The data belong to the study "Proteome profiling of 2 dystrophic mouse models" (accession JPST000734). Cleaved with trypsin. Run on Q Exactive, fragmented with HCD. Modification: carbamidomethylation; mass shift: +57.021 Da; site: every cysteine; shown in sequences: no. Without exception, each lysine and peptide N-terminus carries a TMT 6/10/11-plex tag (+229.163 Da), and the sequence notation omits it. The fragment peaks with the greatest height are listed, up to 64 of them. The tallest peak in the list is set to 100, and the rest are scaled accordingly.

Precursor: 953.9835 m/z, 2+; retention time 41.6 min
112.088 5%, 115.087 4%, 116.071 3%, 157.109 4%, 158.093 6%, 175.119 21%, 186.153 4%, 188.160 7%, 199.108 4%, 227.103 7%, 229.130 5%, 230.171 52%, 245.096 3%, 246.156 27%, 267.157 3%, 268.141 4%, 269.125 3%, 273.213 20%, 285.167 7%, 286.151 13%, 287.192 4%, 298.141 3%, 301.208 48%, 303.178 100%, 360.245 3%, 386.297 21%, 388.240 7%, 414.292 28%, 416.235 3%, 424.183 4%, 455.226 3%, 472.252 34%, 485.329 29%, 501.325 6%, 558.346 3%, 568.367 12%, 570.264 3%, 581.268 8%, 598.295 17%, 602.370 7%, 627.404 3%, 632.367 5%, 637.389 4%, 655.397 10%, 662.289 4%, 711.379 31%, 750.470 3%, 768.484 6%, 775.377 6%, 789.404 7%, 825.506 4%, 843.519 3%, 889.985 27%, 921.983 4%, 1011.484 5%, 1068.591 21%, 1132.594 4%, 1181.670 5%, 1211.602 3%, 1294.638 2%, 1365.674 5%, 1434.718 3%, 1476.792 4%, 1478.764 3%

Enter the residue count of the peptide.
Number of residues: 15.

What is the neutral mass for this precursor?
The calculation (m/z − 1.00728) × 2 returns 1905.952 Da.

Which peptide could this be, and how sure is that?
AIAM[+15.9949]SLGQDIPM[+15.9949]DQR
Reliability: 0.99

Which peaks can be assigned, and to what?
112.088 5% [Imm-R-NH3], 115.087 4% [?], 116.071 3% [?], 157.109 4% [y1-H2O], 158.093 6% [y1-NH3], 175.119 21% [y1], 186.153 4% [?], 188.160 7% [?], 199.108 4% [?], 227.103 7% [?], 229.130 5% [?], 230.171 52% [intact tag], 245.096 3% [int PM[+15.9949]], 246.156 27% [?], 267.157 3% [?], 268.141 4% [?], 269.125 3% [?], 273.213 20% [a1], 285.167 7% [y2-H2O], 286.151 13% [y2-NH3], 287.192 4% [?], 298.141 3% [?], 301.208 48% [b1], 303.178 100% [y2], 360.245 3% [?], 386.297 21% [a2], 388.240 7% [?], 414.292 28% [b2], 416.235 3% [?], 424.183 4% [?], 455.226 3% [?], 472.252 34% [?], 485.329 29% [b3], 501.325 6% [?], 558.346 3% [?], 568.367 12% [b4-CH4SO], 570.264 3% [?], 581.268 8% [?], 598.295 17% [y5-CH4SO], 602.370 7% [?], 627.404 3% [?], 632.367 5% [b4], 637.389 4% [?], 655.397 10% [b5-CH4SO], 662.289 4% [y5], 711.379 31% [y6-CH4SO], 750.470 3% [?], 768.484 6% [b6-CH4SO], 775.377 6% [y6], 789.404 7% [?], 825.506 4% [b7-CH4SO], 843.519 3% [?], 889.985 27% [?], 921.983 4% [precursor-CH4SO++], 1011.484 5% [y9-CH4SO], 1068.591 21% [b9-CH4SO], 1132.594 4% [b9], 1181.670 5% [b10-CH4SO], 1211.602 3% [y11-CH4SO], 1294.638 2% [?], 1365.674 5% [?], 1434.718 3% [?], 1476.792 4% [?], 1478.764 3% [?]

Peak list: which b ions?
b1, b2, b3, b4 and b9.

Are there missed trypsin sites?
Zero missed sites.